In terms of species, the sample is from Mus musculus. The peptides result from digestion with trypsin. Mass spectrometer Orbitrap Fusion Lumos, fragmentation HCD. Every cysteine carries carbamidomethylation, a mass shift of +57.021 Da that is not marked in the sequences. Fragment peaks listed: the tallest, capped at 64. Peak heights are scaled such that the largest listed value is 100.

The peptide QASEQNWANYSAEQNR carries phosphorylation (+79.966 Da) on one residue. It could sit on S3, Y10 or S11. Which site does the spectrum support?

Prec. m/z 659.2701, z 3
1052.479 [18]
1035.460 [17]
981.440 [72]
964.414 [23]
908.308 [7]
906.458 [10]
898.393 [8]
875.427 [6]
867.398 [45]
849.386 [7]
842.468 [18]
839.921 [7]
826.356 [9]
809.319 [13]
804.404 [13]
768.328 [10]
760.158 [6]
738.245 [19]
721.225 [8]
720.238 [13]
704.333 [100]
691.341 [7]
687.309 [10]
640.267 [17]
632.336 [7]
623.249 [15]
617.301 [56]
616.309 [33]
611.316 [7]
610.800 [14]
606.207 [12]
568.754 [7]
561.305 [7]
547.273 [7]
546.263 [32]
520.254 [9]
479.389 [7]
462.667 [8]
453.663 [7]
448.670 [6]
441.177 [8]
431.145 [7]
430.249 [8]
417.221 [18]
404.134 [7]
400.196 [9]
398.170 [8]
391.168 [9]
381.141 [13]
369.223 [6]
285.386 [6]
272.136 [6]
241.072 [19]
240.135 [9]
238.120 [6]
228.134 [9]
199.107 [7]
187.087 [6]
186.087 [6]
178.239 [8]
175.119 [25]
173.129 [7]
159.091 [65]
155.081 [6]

The modification is on S3: QAS(+79.97)EQNWANYSAEQNR. b6 at 738.245, y7 at 867.398 and y8 at 981.440 can be matched with the modification on S3, but not with it on Y10. What is seen for y6 at 704.333, y7 at 867.398 and y8 at 981.440 fits S3 and does not fit S11.

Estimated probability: 99%
Interpreted peaks:
* 159.091 = immonium W
* 175.119 = y1
* 186.087 = int AN
* 272.136 = y2-NH3
* 398.170 = b4-H3PO4
* 400.196 = y3-NH3
* 417.221 = y3
* 546.263 = y4
* 617.301 = y5
* 640.267 = b6-H3PO4
* 687.309 = y6-NH3
* 704.333 = y6
* 720.238 = b6-H2O
* 721.225 = b6-NH3
* 738.245 = b6
* 826.356 = b7-H3PO4
* 849.386 = y7-H2O
* 867.398 = y7
* 964.414 = y8-NH3
* 981.440 = y8
* 1035.460 = y9-NH3
* 1052.479 = y9